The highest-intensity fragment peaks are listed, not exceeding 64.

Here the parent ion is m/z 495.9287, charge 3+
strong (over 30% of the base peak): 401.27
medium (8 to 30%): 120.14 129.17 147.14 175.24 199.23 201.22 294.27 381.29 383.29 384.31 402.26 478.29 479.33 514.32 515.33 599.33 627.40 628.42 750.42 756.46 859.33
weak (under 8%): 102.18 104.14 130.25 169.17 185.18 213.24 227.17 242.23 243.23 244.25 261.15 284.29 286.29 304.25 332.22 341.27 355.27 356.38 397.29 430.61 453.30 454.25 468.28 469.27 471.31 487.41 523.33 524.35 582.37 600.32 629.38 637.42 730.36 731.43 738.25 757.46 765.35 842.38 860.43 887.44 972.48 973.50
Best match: DNKLQMELLPER (possible); DNKLQMELIPER (possible)
Assignments (top candidate): 104.14: M immonium, 175.24: y1, 201.22: y3^2+, 304.25: y2, 383.29: y3-18, 401.27: y3, 402.26: y3 isotope, 453.30: b4-18, 471.31: b4, 514.32: y4, 515.33: y4 isotope, 599.33: b5, 627.40: y5, 628.42: y5 isotope, 730.36: b6, 756.46: y6, 842.38: b7-17, 859.33: b7, 860.43: b7 isotope, 887.44: y7, 972.48: b8

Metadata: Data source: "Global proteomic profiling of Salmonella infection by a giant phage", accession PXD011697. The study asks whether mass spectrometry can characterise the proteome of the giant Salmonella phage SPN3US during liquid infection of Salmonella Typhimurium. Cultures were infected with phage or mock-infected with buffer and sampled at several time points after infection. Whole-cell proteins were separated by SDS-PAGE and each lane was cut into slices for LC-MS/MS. Recorded for this sample: organism: Salmonella enterica serovar Typhimurium; material: cells; medium: M9CA medium with glucose. Enzyme: trypsin. The mass spectrometer was Orbitrap Fusion Lumos. Fragment masses are of low resolution, good to about 0.5 m/z.